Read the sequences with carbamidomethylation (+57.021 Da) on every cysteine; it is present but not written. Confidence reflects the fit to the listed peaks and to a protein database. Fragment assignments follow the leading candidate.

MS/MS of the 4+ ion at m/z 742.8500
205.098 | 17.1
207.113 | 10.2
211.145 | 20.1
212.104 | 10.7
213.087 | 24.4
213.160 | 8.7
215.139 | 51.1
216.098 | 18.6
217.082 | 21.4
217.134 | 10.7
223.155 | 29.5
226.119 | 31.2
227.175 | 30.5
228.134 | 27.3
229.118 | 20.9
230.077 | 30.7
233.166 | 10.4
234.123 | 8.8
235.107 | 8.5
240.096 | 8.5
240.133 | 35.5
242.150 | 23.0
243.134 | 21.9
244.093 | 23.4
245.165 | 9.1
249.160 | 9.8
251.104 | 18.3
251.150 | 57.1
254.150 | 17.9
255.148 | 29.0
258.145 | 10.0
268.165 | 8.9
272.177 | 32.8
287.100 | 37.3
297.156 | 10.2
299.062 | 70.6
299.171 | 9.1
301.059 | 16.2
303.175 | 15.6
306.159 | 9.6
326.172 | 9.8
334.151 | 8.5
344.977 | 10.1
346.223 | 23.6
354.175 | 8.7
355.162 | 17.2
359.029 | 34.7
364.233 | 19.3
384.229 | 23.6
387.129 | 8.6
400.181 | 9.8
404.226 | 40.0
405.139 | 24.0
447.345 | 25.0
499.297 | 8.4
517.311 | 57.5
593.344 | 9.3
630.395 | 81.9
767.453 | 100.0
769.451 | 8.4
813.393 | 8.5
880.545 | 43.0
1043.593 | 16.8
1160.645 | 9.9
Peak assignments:
- y2+ +QR, 303.175
- y3+ +T, 404.226
- y4+ +L, 517.311
- y5+ +L, 630.395
- y6+ +H, 767.453
- y6++, 384.229
- y7+ +L, 880.545
- y8+ +Y, 1043.593
- b2+ +GF, 205.098
- y4-H2O+, 499.297
- a3+, 234.123
- int. GSL-H2O, 240.133
- int. GEG, 244.093
- int. GSL, 258.145
- int. GND, 287.100
- int. LHL, 364.233
- int. LGND, 400.181
Interpretation: GFGSLN[+0.9840]DEGEGEFWLGNDYLHLLTQR, probability 50%; or GFGSLNDEGEGEFWLGN[+0.9840]DYLHLLTQR, probability 30%; or GFGSLNDEGEGEFWLGNDYLHLLTQR picked at isotope +1, probability 5%
Protein's organism: Homo sapiens

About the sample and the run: The sample under study is from Homo sapiens. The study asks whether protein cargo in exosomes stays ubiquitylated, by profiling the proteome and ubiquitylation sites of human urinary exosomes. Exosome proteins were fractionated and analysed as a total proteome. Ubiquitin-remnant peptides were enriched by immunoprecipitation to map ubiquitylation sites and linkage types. Experimental condition: material: urinary exosomes. enzyme=trypsin. Which fragmentation method? HCD.